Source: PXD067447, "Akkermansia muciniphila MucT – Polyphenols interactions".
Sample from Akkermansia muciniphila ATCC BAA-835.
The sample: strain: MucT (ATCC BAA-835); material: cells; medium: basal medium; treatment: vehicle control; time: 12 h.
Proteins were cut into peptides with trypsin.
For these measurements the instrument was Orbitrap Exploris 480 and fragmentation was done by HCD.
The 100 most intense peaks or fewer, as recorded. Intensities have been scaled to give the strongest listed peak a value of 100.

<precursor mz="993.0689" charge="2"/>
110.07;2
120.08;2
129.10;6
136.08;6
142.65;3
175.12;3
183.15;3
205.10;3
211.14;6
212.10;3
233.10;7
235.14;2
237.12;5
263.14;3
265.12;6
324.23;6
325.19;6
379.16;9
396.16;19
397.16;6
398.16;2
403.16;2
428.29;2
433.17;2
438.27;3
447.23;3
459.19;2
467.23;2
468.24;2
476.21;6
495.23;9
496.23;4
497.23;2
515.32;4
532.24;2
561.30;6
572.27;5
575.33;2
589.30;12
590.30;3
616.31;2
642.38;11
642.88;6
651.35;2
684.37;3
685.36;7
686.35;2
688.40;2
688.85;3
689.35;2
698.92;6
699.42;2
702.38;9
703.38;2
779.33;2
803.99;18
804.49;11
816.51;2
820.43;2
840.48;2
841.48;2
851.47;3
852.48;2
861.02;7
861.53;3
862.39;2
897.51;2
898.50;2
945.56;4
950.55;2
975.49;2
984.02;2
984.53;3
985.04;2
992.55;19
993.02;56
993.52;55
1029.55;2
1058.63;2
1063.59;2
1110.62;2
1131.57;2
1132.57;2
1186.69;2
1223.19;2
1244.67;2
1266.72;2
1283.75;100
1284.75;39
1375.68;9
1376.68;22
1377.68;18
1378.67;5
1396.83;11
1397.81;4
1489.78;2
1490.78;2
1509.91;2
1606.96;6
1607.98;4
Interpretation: TYNPLLPQIEKLVAVMR
Probability correct: 99%
Mods: none; Molecular formula: C91H153N23O24S; Calculated mass: 1984.1180 Da; Error: +2.7 ppm; Matched intensity: 50%; Bonds covered: 12 of 16; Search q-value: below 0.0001; Protein's organism: Akkermansia muciniphila; Measured neutral mass: 1984.123 Da
Matched peaks:
mz,ion
136.08,imm Y
175.12,y1
183.15,int. PL-CO
211.14,int. PL
212.10,int. NP
237.12,a2
265.12,b2
324.23,int. PLL
325.19,int. NPL
379.16,b3
438.27,int. NPLL
459.19,b4-NH3
468.24,int. PQIE
561.30,a5
572.27,b5-NH3
575.33,y5
589.30,b5
590.30,b5 iso1
642.38,y11²⁺
642.88,y11²⁺ iso1
684.37,b6-H2O
685.36,b6-NH3
698.92,y12²⁺
702.38,b6
703.38,b6 iso1
803.99,y14²⁺
804.49,y14²⁺ iso1
816.51,y7
840.48,b15²⁺
861.02,y15²⁺
897.51,b16-NH3²⁺
945.56,y8
1058.63,y9
1186.69,y10
1266.72,y11-NH3
1283.75,y11
1284.75,y11 iso1
1396.83,y12
1509.91,y13
1606.96,y14
Likely interfering peptide: TMYVIPFCMGPLDSPLAK [z=2] - b2 233.10, b3 396.16, y4 428.29, b4 495.23, y5 515.32, y13 1375.68